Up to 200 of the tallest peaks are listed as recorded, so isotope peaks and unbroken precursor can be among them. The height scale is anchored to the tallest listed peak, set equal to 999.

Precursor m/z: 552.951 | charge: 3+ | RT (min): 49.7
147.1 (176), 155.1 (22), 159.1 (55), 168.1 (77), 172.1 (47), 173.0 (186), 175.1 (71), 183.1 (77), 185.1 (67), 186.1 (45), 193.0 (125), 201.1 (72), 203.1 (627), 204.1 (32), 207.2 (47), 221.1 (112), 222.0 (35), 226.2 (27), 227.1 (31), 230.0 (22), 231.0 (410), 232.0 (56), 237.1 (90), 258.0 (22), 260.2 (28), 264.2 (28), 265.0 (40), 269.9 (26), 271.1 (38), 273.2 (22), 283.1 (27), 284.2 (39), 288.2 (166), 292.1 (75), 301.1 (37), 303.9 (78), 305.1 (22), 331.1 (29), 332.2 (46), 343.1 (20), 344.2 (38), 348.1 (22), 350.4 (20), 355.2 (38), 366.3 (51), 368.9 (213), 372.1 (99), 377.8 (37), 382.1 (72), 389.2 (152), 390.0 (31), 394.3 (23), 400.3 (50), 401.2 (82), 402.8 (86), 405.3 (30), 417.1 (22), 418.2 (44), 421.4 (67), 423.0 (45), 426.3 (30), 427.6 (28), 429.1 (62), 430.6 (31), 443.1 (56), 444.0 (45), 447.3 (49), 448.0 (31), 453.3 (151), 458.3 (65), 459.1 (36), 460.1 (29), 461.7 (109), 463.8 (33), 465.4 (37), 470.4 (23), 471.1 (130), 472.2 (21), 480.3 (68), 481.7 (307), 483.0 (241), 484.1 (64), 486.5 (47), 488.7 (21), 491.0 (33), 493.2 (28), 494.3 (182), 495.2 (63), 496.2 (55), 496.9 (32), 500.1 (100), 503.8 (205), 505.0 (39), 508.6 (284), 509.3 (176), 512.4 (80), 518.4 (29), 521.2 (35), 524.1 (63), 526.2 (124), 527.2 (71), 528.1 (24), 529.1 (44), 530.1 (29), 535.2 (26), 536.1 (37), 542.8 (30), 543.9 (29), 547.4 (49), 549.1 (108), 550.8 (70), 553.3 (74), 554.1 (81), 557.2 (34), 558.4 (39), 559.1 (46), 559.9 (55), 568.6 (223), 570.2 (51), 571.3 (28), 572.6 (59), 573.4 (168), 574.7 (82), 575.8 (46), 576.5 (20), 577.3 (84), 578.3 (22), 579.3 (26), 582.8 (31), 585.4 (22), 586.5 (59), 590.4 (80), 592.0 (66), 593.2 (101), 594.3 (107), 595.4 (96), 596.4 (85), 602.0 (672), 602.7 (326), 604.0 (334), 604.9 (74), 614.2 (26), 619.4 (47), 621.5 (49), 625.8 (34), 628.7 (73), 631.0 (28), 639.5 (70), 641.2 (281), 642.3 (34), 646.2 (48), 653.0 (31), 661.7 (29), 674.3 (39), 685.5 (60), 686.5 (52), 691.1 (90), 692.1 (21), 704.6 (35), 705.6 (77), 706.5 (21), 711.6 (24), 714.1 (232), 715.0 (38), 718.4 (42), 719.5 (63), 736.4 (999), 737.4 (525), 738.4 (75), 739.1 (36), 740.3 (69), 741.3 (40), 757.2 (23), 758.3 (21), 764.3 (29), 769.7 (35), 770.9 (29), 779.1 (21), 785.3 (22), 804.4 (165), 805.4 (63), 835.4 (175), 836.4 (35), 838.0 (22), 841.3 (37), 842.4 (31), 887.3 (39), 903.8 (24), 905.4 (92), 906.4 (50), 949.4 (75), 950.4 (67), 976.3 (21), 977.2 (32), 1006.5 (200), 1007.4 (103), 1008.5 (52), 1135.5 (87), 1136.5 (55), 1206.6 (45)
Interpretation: TEGYAEGNVPLHTLR
P(correct): 99%
Calculated monoisotopic mass: 1655.8267 Da
Matched intensity: 32%
Taxon: Filifactor alocis
Precursor neutral mass: 1655.831 Da
Stretches of unproven order: T1-E2, G3-Y4, P10-L11
Fragment matches:
y1 175.1
a2 203.1
b2 231.0
y2 288.2
y6++ 368.9
y3 389.2
y11+++ or b8-H2O++ 402.8
b9++ 461.7
y9++ 503.8
y4 526.2
y10++ 568.6
y11++ 604.0
y13++ 714.1
y6 736.4
y6 isotope 737.4
y7 835.4
y7 isotope 836.4
y8 949.4
y9 1006.5
y9 isotope 1007.4
y10 1135.5
y10 isotope 1136.5
y11 1206.6

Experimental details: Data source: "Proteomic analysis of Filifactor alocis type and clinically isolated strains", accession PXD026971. The sample was taken from Filifactor alocis. Digest: trypsin. Run on Orbitrap Fusion, fragmented with HCD. Fragment masses are of low resolution, good to about 0.5 m/z.